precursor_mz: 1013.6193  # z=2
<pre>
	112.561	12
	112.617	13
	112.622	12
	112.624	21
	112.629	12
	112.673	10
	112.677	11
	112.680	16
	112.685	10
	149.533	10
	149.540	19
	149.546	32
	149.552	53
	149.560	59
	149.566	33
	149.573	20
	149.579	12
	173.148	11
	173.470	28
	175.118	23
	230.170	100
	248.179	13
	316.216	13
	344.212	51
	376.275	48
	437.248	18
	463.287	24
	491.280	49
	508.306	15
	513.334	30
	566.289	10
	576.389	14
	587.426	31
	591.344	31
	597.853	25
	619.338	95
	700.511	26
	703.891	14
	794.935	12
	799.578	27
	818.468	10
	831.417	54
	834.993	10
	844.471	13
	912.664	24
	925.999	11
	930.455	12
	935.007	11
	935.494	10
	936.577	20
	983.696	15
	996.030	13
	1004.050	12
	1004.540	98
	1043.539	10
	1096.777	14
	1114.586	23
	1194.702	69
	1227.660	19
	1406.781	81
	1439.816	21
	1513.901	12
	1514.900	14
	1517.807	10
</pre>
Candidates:
1) [TMT6plex]-K[TMT6plex]LVIALC[Carbamidomethyl]QEHK[TMT6plex]: almost certain
Modifications: a TMT 6/10/11-plex tag on the N-terminus, a TMT 6/10/11-plex tag on K1, carbamidomethylation on C7 and a TMT 6/10/11-plex tag on K11
Molecular formula: C83[13C]12H163N20[15N]3O22S
Monoisotopic mass: 2025.2377 Da
Error: -6.8 ppm
Intensity explained: 26%
Bond coverage: 8 of 10
Organism: Chaetomium thermophilum
Ion assignments:
whole tag 230.170
y(1)+ 376.275
y(2)+ 513.334
b(1)+ 587.426
b(2)+ 700.511
b(3)+ 799.578
b(4)+ 912.664
y(5)+ 930.455
b(5)+ 983.696
y(6)+ 1043.539
b(6)+ 1096.777
y(7)+ 1114.586
y(8)+ 1227.660
y(10)+ 1439.816
b(9)+ 1513.901
b(9)+ 13C 1514.900

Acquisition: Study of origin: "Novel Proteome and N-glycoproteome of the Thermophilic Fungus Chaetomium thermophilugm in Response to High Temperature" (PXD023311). Species: Thermochaetoides thermophila. Experimental condition: strain: CGMCC 3.17990; material: mycelium; medium: CCM medium; time: 3 days growth; temperature: 30, 50 and 55 °C mixed in one TMT set; fraction: 9. The proteins had been digested by trypsin. Spectra were acquired by HCD fragmentation; the instrument was Q Exactive Plus.